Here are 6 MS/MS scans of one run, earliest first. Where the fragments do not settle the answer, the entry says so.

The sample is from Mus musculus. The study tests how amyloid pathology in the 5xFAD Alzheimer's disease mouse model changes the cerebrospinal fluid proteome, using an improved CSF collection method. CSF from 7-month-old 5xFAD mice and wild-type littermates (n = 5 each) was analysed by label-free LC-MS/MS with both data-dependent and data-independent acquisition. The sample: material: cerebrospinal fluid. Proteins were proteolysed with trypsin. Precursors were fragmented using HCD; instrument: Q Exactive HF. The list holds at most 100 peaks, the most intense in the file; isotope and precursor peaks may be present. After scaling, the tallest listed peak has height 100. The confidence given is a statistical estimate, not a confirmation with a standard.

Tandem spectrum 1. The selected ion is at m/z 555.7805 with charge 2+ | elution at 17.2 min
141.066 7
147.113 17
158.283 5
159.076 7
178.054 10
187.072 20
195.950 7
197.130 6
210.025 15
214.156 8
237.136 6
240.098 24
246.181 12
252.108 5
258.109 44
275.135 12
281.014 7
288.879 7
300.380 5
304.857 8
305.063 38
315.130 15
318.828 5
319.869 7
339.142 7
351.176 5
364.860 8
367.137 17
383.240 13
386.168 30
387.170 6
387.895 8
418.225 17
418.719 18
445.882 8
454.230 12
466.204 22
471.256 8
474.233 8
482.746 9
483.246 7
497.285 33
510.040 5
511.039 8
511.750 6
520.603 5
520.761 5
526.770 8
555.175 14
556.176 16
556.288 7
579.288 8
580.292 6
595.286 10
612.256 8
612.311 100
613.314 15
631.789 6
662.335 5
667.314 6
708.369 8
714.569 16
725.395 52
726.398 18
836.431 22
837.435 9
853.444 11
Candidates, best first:
* AGEQIN(+0.98)NHVK (prob. 0.95)
Modifications: deamidation on N6 | Intensity explained: 61% | Precursor neutral mass: 1109.546 Da | Order taken from the database: A1-E3
Peak annotations: 147.113: y1 | 159.076: int(GE-CO) | 187.072: int(GE) | 237.136: int(HV) | 240.098: b3-H2O | 246.181: y2 | 252.108: int(NH) | 258.109: b3 | 315.130: int(GEQ) | 351.176: int(NHV) | 367.137: int(N(+0.98)NH) | 383.240: y3 | 386.168: b4 | 387.170: b4 isotope | 418.719: y7-NH3(2+) | 466.204: int(N(+0.98)NHV) | 482.746: y8-H2O(2+) | 483.246: y8-H2O(2+) isotope | 497.285: y4 | 511.750: y9-NH3(2+) | 595.286: y5-NH3 | 612.311: y5 | 613.314: y5 isotope | 708.369: y6-NH3 | 725.395: y6 | 726.398: y6 isotope | 836.431: y7-NH3 | 837.435: y7-NH3 isotope

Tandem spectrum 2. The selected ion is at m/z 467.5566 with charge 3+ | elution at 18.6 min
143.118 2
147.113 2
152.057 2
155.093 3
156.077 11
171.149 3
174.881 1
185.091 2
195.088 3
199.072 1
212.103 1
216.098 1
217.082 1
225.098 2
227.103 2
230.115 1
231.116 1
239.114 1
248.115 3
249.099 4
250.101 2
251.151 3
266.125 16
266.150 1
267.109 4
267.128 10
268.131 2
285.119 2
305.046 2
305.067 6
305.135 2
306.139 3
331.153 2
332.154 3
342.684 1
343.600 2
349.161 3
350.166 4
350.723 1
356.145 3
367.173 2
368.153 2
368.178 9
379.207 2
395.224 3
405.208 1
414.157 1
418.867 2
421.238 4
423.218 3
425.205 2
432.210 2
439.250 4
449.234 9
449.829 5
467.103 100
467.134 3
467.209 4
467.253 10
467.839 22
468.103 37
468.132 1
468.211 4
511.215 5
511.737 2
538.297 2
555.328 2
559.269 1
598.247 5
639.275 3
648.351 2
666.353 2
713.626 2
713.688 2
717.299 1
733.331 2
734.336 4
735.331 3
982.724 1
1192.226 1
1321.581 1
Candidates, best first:
* AGHLTSVHSPEEH (prob. 0.99)
Modifications: none | Intensity explained: 16% | Precursor neutral mass: 1399.648 Da | Specificity: one end was not made by the enzyme | Order taken from the database: A1-H3, T5-V7
Peak annotations: 156.077: y1 | 248.115: b3-H2O | 266.125: b3 | 267.109: y2-H2O | 285.119: y2 | 356.145: int(PEE) | 368.153: y6(2+) | 379.207: b4 | 414.157: y3 | 511.215: y4 | 511.737: y9(2+) | 559.269: y10-H2O(2+) | 598.247: y5 | 648.351: b7-H2O | 666.353: b7 | 717.299: y6-H2O

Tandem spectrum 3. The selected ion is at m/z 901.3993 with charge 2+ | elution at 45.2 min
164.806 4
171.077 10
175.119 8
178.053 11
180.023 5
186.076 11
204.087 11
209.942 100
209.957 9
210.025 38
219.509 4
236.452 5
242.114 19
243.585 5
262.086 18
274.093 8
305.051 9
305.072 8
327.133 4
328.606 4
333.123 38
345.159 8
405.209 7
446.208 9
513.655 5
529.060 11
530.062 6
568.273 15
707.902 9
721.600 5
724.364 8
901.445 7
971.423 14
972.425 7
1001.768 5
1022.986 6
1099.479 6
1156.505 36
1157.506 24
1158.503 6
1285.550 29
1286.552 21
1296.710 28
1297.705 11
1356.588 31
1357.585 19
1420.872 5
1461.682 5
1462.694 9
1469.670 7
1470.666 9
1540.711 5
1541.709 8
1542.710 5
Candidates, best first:
* TC(+57.02)ALAEGQSC(+57.02)GVYTER (prob. 0.99)
Modifications: carbamidomethylation on C2 and carbamidomethylation on C10 | Intensity explained: 47% | Precursor neutral mass: 1800.784 Da | Specificity: one end was not made by the enzyme | Order taken from the database: T1-C2, S9-C10, G11-V12, T14-E15
Peak annotations: 175.119: y1 | 262.086: b2 | 333.123: b3 | 345.159: int(C(+57.02)AL) | 405.209: y3 | 446.208: b4 | 568.273: y4 | 724.364: y6 | 971.423: y8 | 972.425: y8 isotope | 1099.479: y9 | 1156.505: y10 | 1157.506: y10 isotope | 1158.503: y10 2nd isotope | 1285.550: y11 | 1286.552: y11 isotope | 1356.588: y12 | 1357.585: y12 isotope | 1469.670: y13 | 1470.666: y13 isotope | 1540.711: y14 | 1541.709: y14 isotope | 1542.710: y14 2nd isotope

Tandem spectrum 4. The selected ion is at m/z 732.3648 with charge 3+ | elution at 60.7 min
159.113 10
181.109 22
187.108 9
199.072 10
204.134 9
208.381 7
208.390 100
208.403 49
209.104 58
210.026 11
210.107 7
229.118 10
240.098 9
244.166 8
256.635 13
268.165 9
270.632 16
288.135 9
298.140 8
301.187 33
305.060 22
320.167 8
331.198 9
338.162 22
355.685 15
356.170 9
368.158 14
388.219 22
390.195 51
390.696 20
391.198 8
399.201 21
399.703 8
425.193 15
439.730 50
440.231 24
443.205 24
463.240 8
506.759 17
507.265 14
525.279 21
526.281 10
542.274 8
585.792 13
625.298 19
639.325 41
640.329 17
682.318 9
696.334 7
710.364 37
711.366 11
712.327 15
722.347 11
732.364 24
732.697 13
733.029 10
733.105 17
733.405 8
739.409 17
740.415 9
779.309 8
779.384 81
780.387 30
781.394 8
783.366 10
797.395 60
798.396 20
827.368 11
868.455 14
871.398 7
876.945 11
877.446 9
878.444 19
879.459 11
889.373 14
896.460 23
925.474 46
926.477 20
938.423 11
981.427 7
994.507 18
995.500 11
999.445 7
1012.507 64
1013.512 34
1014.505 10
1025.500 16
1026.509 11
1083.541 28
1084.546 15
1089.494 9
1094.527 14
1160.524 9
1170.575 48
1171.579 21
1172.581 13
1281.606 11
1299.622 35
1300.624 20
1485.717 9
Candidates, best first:
* HAFSPVASVESASGETLHSPK(+57.02) (prob. 0.75)
Precursor neutral mass: 2194.073 Da
Peak annotations: 181.109: a2 | 187.108: y1-NH3 | 204.134: y1 | 209.104: b2 | 210.107: b2 isotope | 229.118: int(VE) | 268.165: int(PVA) | 270.632: b5(2+) | 301.187: y2 | 320.167: b6(2+) | 338.162: b3-H2O | 355.685: b7(2+) | 356.170: b3 | 388.219: y3 | 390.195: b8-H2O(2+) | 390.696: b8-H2O(2+) isotope | 391.198: b8-H2O(2+) 2nd isotope | 399.201: b8(2+) | 399.703: b8(2+) isotope | 425.193: b4-H2O | 439.730: b9-H2O(2+) | 440.231: b9-H2O(2+) isotope | 443.205: b4 | 463.240: y8(2+) | 506.759: y9(2+) | 507.265: y4-H2O | 525.279: y4 | 526.281: y4 isotope | 542.274: y10(2+) | 585.792: y11(2+) | 639.325: b6 | 640.329: b6 isotope | 710.364: b7 | 711.366: b7 isotope | 732.364: p(3+) | 732.697: p(3+) isotope | 733.029: p(3+) 2nd isotope | 739.409: y6 | 740.415: y6 isotope | 779.384: b8-H2O | 780.387: b8-H2O isotope | 781.394: b8-H2O 2nd isotope | 797.395: b8 | 798.396: b8 isotope | 868.455: y7 | 876.945: y17(2+) | 877.446: y17(2+) isotope | 878.444: b9-H2O | 896.460: b9 | 925.474: y8 | 926.477: y8 isotope | 994.507: y9-H2O | 1012.507: y9 | 1013.512: y9 isotope | 1025.500: b10 | 1026.509: b10 isotope | 1083.541: y10 | 1084.546: y10 isotope | 1094.527: b11-H2O | 1170.575: y11 | 1171.579: y11 isotope | 1172.581: y11 2nd isotope | 1281.606: y12-H2O | 1299.622: y12 | 1300.624: y12 isotope | 1485.717: y14

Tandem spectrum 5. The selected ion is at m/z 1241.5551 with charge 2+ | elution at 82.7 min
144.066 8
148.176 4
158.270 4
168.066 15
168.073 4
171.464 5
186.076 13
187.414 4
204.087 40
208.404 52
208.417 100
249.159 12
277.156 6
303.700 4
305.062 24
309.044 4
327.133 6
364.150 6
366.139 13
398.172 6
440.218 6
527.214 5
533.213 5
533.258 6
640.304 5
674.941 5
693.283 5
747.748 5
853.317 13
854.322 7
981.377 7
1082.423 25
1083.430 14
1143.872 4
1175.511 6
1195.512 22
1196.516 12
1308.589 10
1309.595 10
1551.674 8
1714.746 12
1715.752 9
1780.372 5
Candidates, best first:
* LYYAEQYNEILTQC(+57.02)C(+57.02)AEADK (prob. 0.99)
Modifications: carbamidomethylation on C14 and carbamidomethylation on C15 | Intensity explained: 38% | Precursor neutral mass: 2481.096 Da | Specificity: one end was not made by the enzyme | Order taken from the database: L1-Y2, A4-E5, N8-E9, A16-K20
Peak annotations: 249.159: a2 | 277.156: b2 | 364.150: int(YAE) | 398.172: int(YYA) | 440.218: b3 | 527.214: int(YYAE) | 533.258: y5 | 640.304: b5 | 693.283: y6 | 853.317: y7 | 854.322: y7 isotope | 981.377: y8 | 1082.423: y9 | 1083.430: y9 isotope | 1195.512: y10 | 1196.516: y10 isotope | 1308.589: y11 | 1309.595: y11 isotope | 1551.674: y13 | 1714.746: y14 | 1715.752: y14 isotope

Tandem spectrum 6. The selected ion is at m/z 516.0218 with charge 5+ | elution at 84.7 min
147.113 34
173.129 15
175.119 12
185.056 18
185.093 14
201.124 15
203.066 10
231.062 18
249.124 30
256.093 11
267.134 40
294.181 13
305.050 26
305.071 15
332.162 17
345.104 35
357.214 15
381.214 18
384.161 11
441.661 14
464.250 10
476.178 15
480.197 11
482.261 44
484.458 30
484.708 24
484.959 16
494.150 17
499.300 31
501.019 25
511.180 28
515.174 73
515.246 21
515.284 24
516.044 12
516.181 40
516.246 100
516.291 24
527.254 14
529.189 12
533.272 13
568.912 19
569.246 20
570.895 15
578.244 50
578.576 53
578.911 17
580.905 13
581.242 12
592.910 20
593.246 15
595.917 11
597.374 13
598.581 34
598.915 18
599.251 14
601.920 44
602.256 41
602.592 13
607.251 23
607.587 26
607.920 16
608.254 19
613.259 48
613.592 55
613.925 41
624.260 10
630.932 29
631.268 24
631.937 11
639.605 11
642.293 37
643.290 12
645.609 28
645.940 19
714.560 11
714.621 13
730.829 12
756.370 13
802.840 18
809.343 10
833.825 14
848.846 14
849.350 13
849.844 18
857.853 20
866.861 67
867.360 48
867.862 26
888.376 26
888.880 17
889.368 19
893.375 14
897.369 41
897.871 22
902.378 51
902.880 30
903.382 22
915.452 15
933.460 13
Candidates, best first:
* DDNPSLPPFERPEAEAMC(+57.02)TSFK plus a calcium ion in place of two protons (+37.947 Da), site not determined (prob. 0.90)
Precursor neutral mass: 2575.073 Da
Peak annotations: 147.113: y1 | 203.066: a2 | 231.062: b2 | 294.181: y2 | 345.104: b3 | 381.214: y3 | 464.250: y4-H2O | 482.261: y4 | 511.180: b5-H2O | 529.189: b5 | 578.244: y10-H2O(2+) | 580.905: y14(3+) | 581.242: y14(3+) isotope | 613.259: y15(3+) | 613.592: y15(3+) isotope | 613.925: y15(3+) 2nd isotope | 624.260: b6-H2O | 642.293: y5 | 643.290: y5 isotope | 645.609: y16(3+) | 645.940: y16(3+) isotope | 857.853: b15-H2O(2+) | 866.861: b15(2+) | 867.360: b15(2+) isotope | 867.862: b15(2+) 2nd isotope | 893.375: b16-H2O(2+) | 902.378: b16(2+) | 902.880: b16(2+) isotope | 903.382: b16(2+) 2nd isotope